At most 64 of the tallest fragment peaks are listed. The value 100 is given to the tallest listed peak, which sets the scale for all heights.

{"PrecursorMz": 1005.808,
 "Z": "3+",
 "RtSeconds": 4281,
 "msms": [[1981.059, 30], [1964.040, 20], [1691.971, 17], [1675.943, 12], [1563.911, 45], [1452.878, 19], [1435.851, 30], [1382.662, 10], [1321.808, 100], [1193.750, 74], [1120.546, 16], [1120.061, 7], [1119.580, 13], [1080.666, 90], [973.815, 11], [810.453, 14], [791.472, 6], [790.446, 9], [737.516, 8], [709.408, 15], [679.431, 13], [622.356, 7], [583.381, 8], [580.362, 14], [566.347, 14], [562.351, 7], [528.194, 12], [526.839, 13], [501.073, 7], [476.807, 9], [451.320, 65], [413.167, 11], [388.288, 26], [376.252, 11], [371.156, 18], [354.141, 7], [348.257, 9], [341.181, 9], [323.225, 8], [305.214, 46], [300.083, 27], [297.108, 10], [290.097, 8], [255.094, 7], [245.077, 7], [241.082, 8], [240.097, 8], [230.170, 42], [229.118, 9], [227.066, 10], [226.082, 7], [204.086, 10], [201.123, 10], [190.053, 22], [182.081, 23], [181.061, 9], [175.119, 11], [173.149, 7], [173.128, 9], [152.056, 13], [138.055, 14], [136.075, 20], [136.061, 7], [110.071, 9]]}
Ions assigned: 182.08 = y1 | 297.11 = y2 | 737.52 = b1 | 476.81 = b3^2+ | 1080.67 = b4 | 1193.75 = b5 | 1321.81 = b6 | 1435.85 = b7 | 1563.91 = b8 | 1691.97 = b9 | 1981.06 = b12 | 1964.04 = b12-NH3 | 201.12 = int. DL-CO | 227.07 = int. ED-H2O | 229.12 = int. DL | 245.08 = int. ED | 290.10 = int. SSD | 136.08 = imm. Y | 305.21 = whole tag
Proposed sequence: [TMTpro]-K[TMTpro]QSQIQNQQSSDLDS[Phospho]DVEDY (likely); [TMTpro]-K[TMTpro]QSQIQNQQSS[Phospho]DLDSDVEDY (long shot); [TMTpro]-K[TMTpro]QSQIQNQQS[Phospho]SDLDSDVEDY (long shot)
Source protein: DNA ligase 1 (Lig1, P37913)

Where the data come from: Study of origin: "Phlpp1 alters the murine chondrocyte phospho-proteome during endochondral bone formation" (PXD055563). Sample species: Mus musculus. The sample: material: chondrocytes; extract: phosphopeptide enriched (Fe-NTA); fraction: 09. Enzyme used for proteolysis: trypsin. The mass spectrometer used for acquisition was Orbitrap Fusion Lumos.